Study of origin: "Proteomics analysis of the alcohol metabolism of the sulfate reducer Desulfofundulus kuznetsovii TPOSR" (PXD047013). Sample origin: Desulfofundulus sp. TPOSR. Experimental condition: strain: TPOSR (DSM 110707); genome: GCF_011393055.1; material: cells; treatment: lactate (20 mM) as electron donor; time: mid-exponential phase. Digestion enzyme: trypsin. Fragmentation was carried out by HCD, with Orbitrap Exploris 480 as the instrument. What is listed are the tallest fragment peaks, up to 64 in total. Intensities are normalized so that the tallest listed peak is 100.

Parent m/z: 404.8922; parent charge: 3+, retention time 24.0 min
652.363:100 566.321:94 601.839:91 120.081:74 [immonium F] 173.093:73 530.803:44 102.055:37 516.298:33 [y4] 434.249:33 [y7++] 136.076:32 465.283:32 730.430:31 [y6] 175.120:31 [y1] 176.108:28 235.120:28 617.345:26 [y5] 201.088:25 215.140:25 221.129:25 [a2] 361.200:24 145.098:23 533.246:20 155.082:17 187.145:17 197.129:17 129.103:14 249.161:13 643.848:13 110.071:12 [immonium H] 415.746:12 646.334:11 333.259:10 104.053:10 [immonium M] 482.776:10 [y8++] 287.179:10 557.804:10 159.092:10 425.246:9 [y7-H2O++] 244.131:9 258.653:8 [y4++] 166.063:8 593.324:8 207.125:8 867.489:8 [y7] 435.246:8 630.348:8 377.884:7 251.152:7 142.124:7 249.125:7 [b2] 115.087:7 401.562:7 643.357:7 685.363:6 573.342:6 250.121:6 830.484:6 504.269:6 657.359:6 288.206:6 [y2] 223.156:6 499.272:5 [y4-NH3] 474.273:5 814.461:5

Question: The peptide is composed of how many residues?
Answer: Residue count: 10.

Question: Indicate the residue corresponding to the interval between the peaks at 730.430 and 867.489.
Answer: Gap of 137.059 observed, consistent with residue mass 137.059 for histidine (H).

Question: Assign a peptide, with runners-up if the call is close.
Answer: FTPHLTPMIR
How sure: 0.99
Alternatives: -

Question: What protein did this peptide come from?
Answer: N-acetyl-gamma-glutamyl-phosphate reductase (argC, A0A1M6J209, Desulfofundulus thermosubterraneus), residues 237 to 246.

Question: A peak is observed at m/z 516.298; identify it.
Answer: The ion observed at m/z 516.298 is y4. It represents the last 4 residues (PMIR), charge 1+.

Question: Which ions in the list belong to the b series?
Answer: b2.

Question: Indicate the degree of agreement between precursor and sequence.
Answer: The calculated m/z equals 404.8901; accordingly, the error equals +5.2 ppm.